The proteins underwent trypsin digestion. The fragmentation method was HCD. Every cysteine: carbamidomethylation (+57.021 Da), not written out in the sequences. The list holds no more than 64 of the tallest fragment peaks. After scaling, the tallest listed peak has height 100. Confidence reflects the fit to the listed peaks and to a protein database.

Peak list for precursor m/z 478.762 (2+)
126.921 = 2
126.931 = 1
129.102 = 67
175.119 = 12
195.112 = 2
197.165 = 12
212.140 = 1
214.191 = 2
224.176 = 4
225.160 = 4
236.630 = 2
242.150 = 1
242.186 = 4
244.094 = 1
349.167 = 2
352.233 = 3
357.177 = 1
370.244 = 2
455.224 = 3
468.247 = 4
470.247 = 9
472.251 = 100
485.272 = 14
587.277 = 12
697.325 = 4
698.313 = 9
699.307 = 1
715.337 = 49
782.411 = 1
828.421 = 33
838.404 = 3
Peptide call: KIQDPAER
Estimated confidence: very high
Molecular formula: C40H69N13O14
Explained intensity: 75%
Measured neutral mass: 955.509 Da
Order not fixed by the main ion series: P5-E7
Interpreted peaks:
175.119 y1 +R
472.251 y4 +PAE
236.630 y4^2
587.277 y5 +D
715.337 y6 +Q
828.421 y7 +I
242.186 b2 +KI
370.244 b3 +Q
485.272 b4 +D
782.411 b7 +PAE
455.224 y4-NH3
697.325 y6-H2O
698.313 y6-NH3
349.167 y6-H2O^2
224.176 b2-H2O
225.160 b2-NH3
352.233 b3-H2O
468.247 b4-NH3
214.191 a2
470.247 p-NH3^2
242.150 IQ internal
244.094 QD internal
357.177 IQD internal